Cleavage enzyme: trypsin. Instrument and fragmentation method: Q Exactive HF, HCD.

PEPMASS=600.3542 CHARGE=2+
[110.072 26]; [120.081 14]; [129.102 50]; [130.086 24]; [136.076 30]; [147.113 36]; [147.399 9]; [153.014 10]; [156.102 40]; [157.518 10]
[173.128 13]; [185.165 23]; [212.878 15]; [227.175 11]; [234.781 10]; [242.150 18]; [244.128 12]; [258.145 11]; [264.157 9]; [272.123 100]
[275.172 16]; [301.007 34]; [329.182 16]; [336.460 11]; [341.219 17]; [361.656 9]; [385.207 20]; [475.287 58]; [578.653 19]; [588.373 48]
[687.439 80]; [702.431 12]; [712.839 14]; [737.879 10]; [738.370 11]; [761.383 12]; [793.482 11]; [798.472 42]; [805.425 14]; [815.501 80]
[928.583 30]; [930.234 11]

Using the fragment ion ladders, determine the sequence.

Precursor (2+) at m/z 600.3542: neutral mass 1198.694 Da.

y ions read from the C-terminal end; the starting point is water plus a proton (19.018):
y1 147.113: +128.095 = K
y2 275.172: +128.059 = Q
y? 475.287: +200.115 = a gap that may be L/I + S, or T + V (this step gives no order)
y? 588.373: +113.086 = L/I
y? 687.439: +99.066 = V
y? 815.501: +128.062 = Q
y? 928.583: +113.082 = L/I
Last y ion to MH+: 271.12 = a gap that may be D + R (this step gives no order)

b ions: N-terminus first, starting mass one proton (1.007):
b? 272.123: +271.116 = a gap that may be D + R (this step gives no order)
b? 385.207: +113.084 = L/I

What the steps support is (271.116 Da)LQVL(200.115 Da)QK; they leave the rest open. Mass does not tell L from I, so L stands for either.

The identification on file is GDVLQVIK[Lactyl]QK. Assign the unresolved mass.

271.116 Da is GDV, whose residues add up to 271.117.
200.115 Da is K[Lactyl], whose residues add up to 200.116.
Peptide mass: 1198.692 Da (calculated).

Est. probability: 90%
Fragment matches: 147.113 -> y1, 275.172 -> y2, 475.287 -> y3, 588.373 -> y4, 687.439 -> y5, 815.501 -> y6, 928.583 -> y7, 272.123 -> b3, 385.207 -> b4, 129.102 -> y1-H2O, 130.086 -> y1-NH3, 258.145 -> y2-NH3, 798.472 -> y6-NH3, 244.128 -> a3, 242.150 -> int. LQ, 329.182 -> int. K[Lactyl]Q, 341.219 -> int. VLQ